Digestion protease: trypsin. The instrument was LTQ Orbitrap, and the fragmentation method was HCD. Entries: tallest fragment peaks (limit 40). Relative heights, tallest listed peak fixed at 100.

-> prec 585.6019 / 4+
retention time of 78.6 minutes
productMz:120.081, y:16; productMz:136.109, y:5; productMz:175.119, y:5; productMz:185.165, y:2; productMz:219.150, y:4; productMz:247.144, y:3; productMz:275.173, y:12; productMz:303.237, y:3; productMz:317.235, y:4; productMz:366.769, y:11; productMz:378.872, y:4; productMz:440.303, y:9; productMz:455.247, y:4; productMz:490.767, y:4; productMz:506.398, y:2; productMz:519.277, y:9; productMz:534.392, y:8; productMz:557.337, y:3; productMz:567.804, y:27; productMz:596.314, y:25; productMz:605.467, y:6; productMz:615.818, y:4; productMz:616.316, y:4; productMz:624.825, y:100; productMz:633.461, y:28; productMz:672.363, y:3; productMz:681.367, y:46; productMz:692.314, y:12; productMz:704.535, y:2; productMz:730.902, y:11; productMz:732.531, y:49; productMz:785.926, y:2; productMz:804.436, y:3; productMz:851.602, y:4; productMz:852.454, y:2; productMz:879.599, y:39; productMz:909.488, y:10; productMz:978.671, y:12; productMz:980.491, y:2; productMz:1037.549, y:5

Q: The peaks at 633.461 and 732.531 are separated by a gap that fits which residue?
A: The separation is 99.070, consistent with valine (V) at residue mass 99.068.

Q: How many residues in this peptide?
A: 22 residues in total.

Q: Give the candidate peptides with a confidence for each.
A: (me2+4)-MK(me2+4)PLVVFVLGGPGAGK(me2+4)GTQC(cam)AR
ID confidence: 0.90

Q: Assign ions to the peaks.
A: y1 at 175.119, y6 at 692.314, y8 at 909.488, y8++ at 455.247, y9++ at 490.767, y10 at 1037.549, y10++ at 519.277, y11++ at 567.804, y11+++ at 378.872, y12++ at 596.314, y13++ at 624.825, y14++ at 681.367, y15++ at 730.902, y16++ at 804.436, b4 at 534.392, b5 at 633.461, b5++ at 317.235, b6 at 732.531, b6++ at 366.769, b7 at 879.599, b7++ at 440.303, b8 at 978.671, y13-H2O++ at 615.818, y13-NH3++ at 616.316, y14-H2O++ at 672.363, a1 at 136.109, a4 at 506.398, a5 at 605.467, a6 at 704.535, a7 at 851.602, VF-CO internal at 219.150, VF internal at 247.144, immonium F at 120.081